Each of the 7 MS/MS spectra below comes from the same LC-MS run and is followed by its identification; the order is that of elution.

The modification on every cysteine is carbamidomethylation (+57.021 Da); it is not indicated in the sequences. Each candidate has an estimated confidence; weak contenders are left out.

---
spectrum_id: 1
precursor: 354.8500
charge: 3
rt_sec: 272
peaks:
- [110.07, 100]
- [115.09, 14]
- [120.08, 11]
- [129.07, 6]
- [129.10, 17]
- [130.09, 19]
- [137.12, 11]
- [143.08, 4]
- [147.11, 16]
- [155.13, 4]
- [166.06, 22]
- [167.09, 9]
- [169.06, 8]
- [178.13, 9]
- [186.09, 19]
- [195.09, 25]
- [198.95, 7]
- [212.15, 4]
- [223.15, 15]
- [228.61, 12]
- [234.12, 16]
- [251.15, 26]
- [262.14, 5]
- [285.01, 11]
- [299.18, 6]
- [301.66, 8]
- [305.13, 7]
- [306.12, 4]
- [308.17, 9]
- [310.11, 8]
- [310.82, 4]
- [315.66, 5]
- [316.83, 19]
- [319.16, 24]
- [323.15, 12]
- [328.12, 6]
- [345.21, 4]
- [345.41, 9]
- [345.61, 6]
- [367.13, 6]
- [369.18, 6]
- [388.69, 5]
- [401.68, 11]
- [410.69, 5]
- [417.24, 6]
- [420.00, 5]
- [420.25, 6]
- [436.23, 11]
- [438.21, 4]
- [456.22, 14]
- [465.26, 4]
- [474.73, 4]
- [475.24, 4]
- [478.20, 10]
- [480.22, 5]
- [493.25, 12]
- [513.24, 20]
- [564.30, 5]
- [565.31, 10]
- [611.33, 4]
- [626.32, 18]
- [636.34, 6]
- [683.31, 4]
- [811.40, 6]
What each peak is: 147.11 -> y1 +K, 262.14 -> y2 +D, 319.16 -> y3 +G, 456.22 -> y4 +H, 228.61 -> y4 2+, 513.24 -> y5 +G, 626.32 -> y6 +L, 811.40 -> y8 +GQ, 474.73 -> y9 2+ +H, 316.83 -> y9 3+, 251.15 -> b2 +LH, 308.17 -> b3 +G, 436.23 -> b4 +Q, 129.10 -> y1-H2O, 130.09 -> y1-NH3, 438.21 -> y4-H2O, 369.18 -> y7-NH3 2+, 223.15 -> a2, 167.09 -> int. HG-CO, 186.09 -> int. GQ, 195.09 -> int. HG, 310.11 -> int. HGD, 323.15 -> int. HGQ, 367.13 -> int. GHGD, 110.07 -> immonium H, 475.24 -> y9 2+ isotope
Putative peptide: LHGQLGHGDK selected as M+1 (90%)
Matched intensity: 60% | Bond coverage: 9 of 9 | Protein match: Serine/threonine-protein kinase Nek9 (NEK9, Q8TD19) | Neutral mass: 1061.528 Da (M+1 peak)

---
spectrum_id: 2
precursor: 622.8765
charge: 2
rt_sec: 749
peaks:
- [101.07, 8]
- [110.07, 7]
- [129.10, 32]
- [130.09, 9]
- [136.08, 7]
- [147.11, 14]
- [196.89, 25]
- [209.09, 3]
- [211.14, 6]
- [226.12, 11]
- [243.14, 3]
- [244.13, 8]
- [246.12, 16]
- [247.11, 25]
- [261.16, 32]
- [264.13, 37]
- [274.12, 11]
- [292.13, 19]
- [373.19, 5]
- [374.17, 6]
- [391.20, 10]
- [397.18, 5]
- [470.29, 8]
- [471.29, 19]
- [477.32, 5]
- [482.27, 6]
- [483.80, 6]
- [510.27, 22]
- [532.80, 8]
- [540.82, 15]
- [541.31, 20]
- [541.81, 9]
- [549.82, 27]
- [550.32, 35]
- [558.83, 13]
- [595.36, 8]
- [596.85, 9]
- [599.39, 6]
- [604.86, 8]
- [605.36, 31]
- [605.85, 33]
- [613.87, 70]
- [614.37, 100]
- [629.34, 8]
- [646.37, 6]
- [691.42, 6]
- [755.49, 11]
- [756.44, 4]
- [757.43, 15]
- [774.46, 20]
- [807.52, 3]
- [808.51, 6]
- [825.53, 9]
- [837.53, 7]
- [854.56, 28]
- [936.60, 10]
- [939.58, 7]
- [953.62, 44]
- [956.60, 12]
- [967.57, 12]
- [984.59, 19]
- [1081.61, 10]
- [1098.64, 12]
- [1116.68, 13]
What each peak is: 147.11 -> y1 +K, 261.16 -> y2 +N, 471.29 -> y4 +PL, 599.39 -> y5 +K, 755.49 -> y6 +R, 854.56 -> y7 +V, 953.62 -> y8 +V, 477.32 -> y8 2+, 1116.68 -> y9 +Y, 292.13 -> b2 +QY, 391.20 -> b3 +V, 646.37 -> b5 +VR, 774.46 -> b6 +K, 984.59 -> b8 +PL, 1098.64 -> b9 +N, 549.82 -> b9 2+, 129.10 -> y1-H2O, 130.09 -> y1-NH3, 243.14 -> y2-H2O, 244.13 -> y2-NH3, 837.53 -> y7-NH3, 936.60 -> y8-NH3, 274.12 -> b2-H2O, 373.19 -> b3-H2O, 374.17 -> b3-NH3, 629.34 -> b5-NH3, 756.44 -> b6-H2O, 757.43 -> b6-NH3, 967.57 -> b8-NH3, 483.80 -> b8-H2O 2+, 1081.61 -> b9-NH3, 540.82 -> b9-H2O 2+, 541.31 -> b9-NH3 2+, 101.07 -> a1, 264.13 -> a2, 956.60 -> a8, 613.87 -> p-H2O 2+, 614.37 -> p-NH3 2+, 211.14 -> int. PL, 136.08 -> immonium Y
Putative peptide: QYVVRKPLNK (99%)
Matched intensity: 69% | Bond coverage: 8 of 9 | Protein match: Small ribosomal subunit protein eS6 (RPS6, P62753) | Neutral mass: 1243.738 Da

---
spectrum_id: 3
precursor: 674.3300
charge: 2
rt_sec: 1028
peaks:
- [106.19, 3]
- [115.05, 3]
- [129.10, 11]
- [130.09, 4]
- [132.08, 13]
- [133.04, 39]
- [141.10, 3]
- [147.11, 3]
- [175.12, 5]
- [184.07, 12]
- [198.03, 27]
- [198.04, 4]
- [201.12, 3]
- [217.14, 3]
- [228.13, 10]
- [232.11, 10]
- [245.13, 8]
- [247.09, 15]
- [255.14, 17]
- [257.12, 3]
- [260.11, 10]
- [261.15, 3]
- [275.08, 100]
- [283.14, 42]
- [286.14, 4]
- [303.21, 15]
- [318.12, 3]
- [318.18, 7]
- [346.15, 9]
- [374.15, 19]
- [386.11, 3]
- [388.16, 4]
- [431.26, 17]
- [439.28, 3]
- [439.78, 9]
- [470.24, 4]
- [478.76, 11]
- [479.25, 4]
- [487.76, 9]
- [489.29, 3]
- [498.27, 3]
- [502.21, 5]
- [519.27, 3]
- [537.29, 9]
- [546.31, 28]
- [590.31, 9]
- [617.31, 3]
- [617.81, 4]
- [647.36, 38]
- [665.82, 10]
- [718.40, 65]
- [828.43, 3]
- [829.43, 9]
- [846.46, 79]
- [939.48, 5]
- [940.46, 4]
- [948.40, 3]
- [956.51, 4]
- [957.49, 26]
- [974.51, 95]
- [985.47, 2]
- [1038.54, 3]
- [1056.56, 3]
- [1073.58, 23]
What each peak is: 147.11 -> y1 +K, 303.21 -> y2 +R, 489.29 -> y3 +W, 546.31 -> y4 +G, 647.36 -> y5 +T, 718.40 -> y6 +A, 846.46 -> y7 +Q, 974.51 -> y8 +Q, 487.76 -> y8 2+, 1073.58 -> y9 +V, 537.29 -> y9 2+, 617.31 -> y10 2+ +C, 115.05 -> b2 +GG, 275.08 -> b3 +C, 374.15 -> b4 +V, 502.21 -> b5 +Q, 129.10 -> y1-H2O, 130.09 -> y1-NH3, 829.43 -> y7-NH3, 956.51 -> y8-H2O, 957.49 -> y8-NH3, 478.76 -> y8-H2O 2+, 479.25 -> y8-NH3 2+, 1056.56 -> y9-NH3, 247.09 -> a3, 346.15 -> a4, 665.82 -> p-NH3 2+, 228.13 -> int. VQ, 232.11 -> int. CV-CO, 257.12 -> int. QQ, 260.11 -> int. CV, 388.16 -> int. CVQ, 133.04 -> immonium C(cam), 617.81 -> y10 2+ isotope
Putative peptide: GGCVQQATGWRK (99%)
Matched intensity: 75% | Bond coverage: 10 of 11 | Protein match: RNA-binding protein 6 (RBM6, P78332) | Neutral mass: 1346.645 Da

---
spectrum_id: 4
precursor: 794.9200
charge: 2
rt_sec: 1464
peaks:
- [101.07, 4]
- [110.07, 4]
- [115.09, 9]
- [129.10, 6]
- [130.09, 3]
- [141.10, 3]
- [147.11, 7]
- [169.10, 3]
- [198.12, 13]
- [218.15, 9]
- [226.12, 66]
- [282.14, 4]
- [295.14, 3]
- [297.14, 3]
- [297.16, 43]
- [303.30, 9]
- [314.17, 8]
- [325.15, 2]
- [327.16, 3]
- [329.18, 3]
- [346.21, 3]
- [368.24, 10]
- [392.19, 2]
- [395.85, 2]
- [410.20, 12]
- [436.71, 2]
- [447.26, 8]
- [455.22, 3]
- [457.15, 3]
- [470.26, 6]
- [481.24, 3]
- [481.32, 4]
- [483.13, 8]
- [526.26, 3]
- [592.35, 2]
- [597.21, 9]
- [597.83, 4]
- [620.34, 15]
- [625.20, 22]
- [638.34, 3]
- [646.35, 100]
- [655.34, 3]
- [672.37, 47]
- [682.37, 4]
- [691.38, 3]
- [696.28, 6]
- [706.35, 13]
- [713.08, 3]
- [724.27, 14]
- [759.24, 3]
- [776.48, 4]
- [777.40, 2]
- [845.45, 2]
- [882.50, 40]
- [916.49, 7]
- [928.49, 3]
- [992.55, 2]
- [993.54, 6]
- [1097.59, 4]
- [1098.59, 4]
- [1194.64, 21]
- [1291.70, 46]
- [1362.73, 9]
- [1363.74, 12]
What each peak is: 147.11 -> y1 +K, 218.15 -> y2 +A, 346.21 -> y3 +Q, 447.26 -> y4 +T, 672.37 -> y6 +PQ, 882.50 -> y8 +PL, 1097.59 -> y10 +SQ, 1194.64 -> y11 +P, 597.83 -> y11 2+, 1291.70 -> y12 +P, 646.35 -> y12 2+, 1362.73 -> y13 +A, 226.12 -> b2 +PQ, 297.16 -> b3 +A, 706.35 -> b7, 916.49 -> b9 +PL, 129.10 -> y1-H2O, 130.09 -> y1-NH3, 329.18 -> y3-NH3, 655.34 -> y6-NH3, 992.55 -> y9-H2O, 993.54 -> y9-NH3, 198.12 -> a2, 141.10 -> int. AP-CO, 169.10 -> int. AP, 282.14 -> int. PPS, 327.16 -> int. PQT, 410.20 -> int. PPSQ, 455.22 -> int. PQTQ, 526.26 -> int. PQTQA, 620.34 -> int. PPSQPL, 101.07 -> immonium Q, 1098.59 -> y10 isotope, 1363.74 -> y13 isotope
Putative peptide: PQAPPSQPLPQTQAK selected as M+1 (90%)
Matched intensity: 77% | Bond coverage: 10 of 14 | Protein match: AP2-associated protein kinase 1 (AAK1, Q2M2I8) | Neutral mass: 1587.825 Da (M+1 peak)

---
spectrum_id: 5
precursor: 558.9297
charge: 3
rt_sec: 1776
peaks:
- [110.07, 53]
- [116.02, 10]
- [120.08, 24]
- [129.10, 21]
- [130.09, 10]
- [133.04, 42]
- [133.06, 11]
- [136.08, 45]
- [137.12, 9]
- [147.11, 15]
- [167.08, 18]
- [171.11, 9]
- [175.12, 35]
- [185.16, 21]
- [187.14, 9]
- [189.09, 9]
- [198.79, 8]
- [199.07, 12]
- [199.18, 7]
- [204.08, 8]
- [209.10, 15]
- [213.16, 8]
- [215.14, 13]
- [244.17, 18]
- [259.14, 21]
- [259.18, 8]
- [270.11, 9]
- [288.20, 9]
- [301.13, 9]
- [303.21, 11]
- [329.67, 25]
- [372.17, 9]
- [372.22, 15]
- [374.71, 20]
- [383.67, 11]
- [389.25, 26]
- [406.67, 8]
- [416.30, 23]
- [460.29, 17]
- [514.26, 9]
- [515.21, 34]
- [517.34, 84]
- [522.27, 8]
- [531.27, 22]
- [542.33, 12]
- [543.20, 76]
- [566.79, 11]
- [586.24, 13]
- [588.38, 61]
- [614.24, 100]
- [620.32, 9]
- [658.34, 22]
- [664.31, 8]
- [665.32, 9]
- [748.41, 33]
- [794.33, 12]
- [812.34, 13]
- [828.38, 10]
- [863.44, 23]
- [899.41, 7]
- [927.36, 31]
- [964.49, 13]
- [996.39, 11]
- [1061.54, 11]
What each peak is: 147.11 -> y1 +K, 303.21 -> y2 +R, 416.30 -> y3 +I, 517.34 -> y4 +T, 259.18 -> y4 2+, 588.38 -> y5 +A, 748.41 -> y6 +C, 374.71 -> y6 2+, 863.44 -> y7 +D, 964.49 -> y8 +T, 1061.54 -> y9 +P, 531.27 -> y9 2+, 566.79 -> y10 2+ +A, 543.20 -> b4, 614.24 -> b5 +A, 812.34 -> b7 +PT, 406.67 -> b7 2+, 927.36 -> b8 +D, 129.10 -> y1-H2O, 130.09 -> y1-NH3, 522.27 -> y9-H2O 2+, 794.33 -> b7-H2O, 515.21 -> a4, 586.24 -> a5, 187.14 -> int. TI-CO, 209.10 -> int. HA, 215.14 -> int. TI, 301.13 -> int. YH, 372.17 -> int. YHA, 110.07 -> immonium H, 133.04 -> immonium C(cam), 136.08 -> immonium Y
Putative peptide: [-17.0265]-QMYHAPTDCATIRK (99%)
Matched intensity: 66% | Bond coverage: 10 of 13 | Protein match: E3 ubiquitin-protein ligase ARIH2 (ARIH2, O95376) | Neutral mass: 1673.767 Da

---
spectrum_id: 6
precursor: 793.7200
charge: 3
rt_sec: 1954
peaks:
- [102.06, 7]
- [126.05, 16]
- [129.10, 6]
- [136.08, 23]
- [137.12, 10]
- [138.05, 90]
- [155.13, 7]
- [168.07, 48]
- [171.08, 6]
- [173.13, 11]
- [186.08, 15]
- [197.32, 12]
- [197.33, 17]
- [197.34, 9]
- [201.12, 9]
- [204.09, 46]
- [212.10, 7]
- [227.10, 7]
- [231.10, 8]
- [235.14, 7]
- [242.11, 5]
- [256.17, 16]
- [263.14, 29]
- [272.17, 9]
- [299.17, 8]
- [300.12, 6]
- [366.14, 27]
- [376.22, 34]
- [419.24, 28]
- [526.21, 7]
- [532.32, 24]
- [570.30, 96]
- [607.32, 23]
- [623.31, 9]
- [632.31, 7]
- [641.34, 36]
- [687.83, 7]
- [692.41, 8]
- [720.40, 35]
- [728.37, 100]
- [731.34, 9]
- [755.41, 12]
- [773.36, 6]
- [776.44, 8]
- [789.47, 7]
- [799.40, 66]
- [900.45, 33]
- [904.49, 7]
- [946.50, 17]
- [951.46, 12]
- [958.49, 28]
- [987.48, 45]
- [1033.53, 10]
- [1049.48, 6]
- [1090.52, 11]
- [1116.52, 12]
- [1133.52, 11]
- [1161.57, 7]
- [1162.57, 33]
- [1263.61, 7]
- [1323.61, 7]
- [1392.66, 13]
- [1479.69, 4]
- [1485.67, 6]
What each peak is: 272.17 -> y2 +PR, 570.30 -> y5 +PNS, 641.34 -> y6 +A, 728.37 -> y7 +S, 799.40 -> y8 +A, 900.45 -> y9 +T, 987.48 -> y10 +S, 1116.52 -> y11 +E, 1133.52 -> y21 2+, 201.12 -> b2 +IS, 607.32 -> b5 +YSR, 720.40 -> b6 +I, 946.50 -> b8 +PE, 1033.53 -> b9 +S, 1162.57 -> b10 +E, 1263.61 -> b11 +T, 632.31 -> b11 2+, 1392.66 -> b12 +E, 1479.69 -> b13 +S, 623.31 -> b11-H2O 2+, 687.83 -> b12-H2O 2+, 731.34 -> b13-H2O 2+, 173.13 -> a2, 692.41 -> a6, 212.10 -> int. PN, 227.10 -> int. PE, 231.10 -> int. ET, 102.06 -> immonium E, 136.08 -> immonium Y
Putative peptide: ISYSRIPESETESTASAPNSPR (99%)
Matched intensity: 53% | Bond coverage: 15 of 21 | Protein match: Son of sevenless homolog 1 (SOS1, Q07889) | Neutral mass: 2378.138 Da

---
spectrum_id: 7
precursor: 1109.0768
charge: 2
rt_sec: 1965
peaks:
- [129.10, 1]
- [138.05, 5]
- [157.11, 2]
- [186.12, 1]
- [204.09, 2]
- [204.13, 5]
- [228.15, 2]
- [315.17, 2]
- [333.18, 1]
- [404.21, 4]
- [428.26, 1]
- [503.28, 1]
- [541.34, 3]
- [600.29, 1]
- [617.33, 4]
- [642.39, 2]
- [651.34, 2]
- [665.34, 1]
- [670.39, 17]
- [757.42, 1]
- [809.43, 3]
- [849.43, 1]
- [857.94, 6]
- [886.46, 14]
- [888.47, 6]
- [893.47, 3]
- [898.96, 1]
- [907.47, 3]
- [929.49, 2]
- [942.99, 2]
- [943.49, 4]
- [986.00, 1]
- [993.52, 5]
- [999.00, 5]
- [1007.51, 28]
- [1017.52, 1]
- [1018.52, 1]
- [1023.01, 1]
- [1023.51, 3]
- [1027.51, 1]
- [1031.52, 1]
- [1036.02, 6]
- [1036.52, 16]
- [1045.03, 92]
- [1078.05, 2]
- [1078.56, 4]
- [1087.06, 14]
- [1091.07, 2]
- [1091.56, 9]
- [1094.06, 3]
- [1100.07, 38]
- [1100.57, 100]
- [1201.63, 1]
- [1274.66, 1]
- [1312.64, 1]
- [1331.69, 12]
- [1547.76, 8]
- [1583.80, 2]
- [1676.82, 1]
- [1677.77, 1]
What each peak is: 204.13 -> y2 +GK, 333.18 -> y3 +E, 404.21 -> y4 +A, 503.28 -> y5 +V, 617.33 -> y6 +N, 888.47 -> y9 +SAI, 1017.52 -> y10 +E, 1274.66 -> y12 +TR, 1331.69 -> y13 +G, 1547.76 -> y15 +SE, 1676.82 -> y16 +E, 228.15 -> b2 +RA, 428.26 -> b4 +TV, 541.34 -> b5 +L, 670.39 -> b6 +E, 757.42 -> b7 +S, 886.46 -> b8 +E, 943.49 -> b9 +G, 665.34 -> b12 2+ +TRE, 857.94 -> b16 2+, 907.47 -> b17 2+ +V, 942.99 -> b18 2+ +A, 1007.51 -> b19 2+ +E, 1036.02 -> b20 2+ +G, 129.10 -> y1-H2O, 186.12 -> y2-H2O, 315.17 -> y3-H2O, 600.29 -> y6-NH3, 1027.51 -> b10-NH3, 1312.64 -> b12-NH3, 1583.80 -> b15-NH3, 849.43 -> b16-NH3 2+, 898.96 -> b17-NH3 2+, 999.00 -> b19-NH3 2+, 642.39 -> a6, 1100.07 -> p-H2O 2+, 1100.57 -> p-NH3 2+, 1018.52 -> y10 isotope, 1036.52 -> b20 2+ isotope
Putative peptide: RATVLESEGTRESAINVAEGK (99%)
Matched intensity: 66% | Bond coverage: 15 of 20 | Protein match: Stomatin-like protein 2, mitochondrial (STOML2, Q9UJZ1) | Neutral mass: 2216.139 Da

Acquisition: Organism: Homo sapiens. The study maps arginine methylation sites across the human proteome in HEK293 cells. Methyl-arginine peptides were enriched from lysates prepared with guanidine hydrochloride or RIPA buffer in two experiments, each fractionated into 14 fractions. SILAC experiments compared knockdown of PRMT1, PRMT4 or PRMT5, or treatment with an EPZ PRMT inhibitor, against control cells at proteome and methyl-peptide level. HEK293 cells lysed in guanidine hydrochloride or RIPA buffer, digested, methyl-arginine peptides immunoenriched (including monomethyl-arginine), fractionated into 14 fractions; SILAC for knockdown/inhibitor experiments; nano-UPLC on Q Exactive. Sample conditions: strain: HEK293; material: cells; extract: total proteome; method: SILAC labelling; fraction: 02. Digestion was done with trypsin. Method used for fragmentation: HCD.